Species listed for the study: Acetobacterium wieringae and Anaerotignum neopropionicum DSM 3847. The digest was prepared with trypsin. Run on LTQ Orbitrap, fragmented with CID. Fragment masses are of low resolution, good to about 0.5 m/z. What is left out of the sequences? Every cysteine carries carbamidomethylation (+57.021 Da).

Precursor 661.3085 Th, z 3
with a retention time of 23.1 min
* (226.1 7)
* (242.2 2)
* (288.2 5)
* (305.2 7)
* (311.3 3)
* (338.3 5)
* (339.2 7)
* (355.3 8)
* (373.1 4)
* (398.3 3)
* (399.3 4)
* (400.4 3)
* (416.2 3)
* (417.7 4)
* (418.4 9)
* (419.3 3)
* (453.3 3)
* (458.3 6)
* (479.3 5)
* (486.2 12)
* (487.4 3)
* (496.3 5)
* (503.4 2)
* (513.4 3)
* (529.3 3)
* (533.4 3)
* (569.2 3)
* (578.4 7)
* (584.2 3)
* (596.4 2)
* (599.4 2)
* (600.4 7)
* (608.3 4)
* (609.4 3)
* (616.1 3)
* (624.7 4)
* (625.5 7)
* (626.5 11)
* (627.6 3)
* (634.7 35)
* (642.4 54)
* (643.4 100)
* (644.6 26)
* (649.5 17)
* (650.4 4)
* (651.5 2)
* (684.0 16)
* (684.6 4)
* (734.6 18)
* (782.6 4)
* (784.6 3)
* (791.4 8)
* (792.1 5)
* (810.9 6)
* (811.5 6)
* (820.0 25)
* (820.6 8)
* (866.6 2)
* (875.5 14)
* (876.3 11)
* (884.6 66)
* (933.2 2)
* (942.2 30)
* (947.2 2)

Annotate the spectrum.
y8(2+) at 533.4 | y10(2+) +SD at 634.7 | y11(2+) +V at 684.0 | y12(2+) +T at 734.6 | y13(2+) +N at 791.4 | y14(2+) +G at 820.0 | y15(2+) +E at 884.6 | y16(2+) +D at 942.2 | y15-H2O(2+) at 875.5

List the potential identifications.
VDEGNTVSDYEAEEIRR (confidence 99%)

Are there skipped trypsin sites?
Yes, 1: after R16.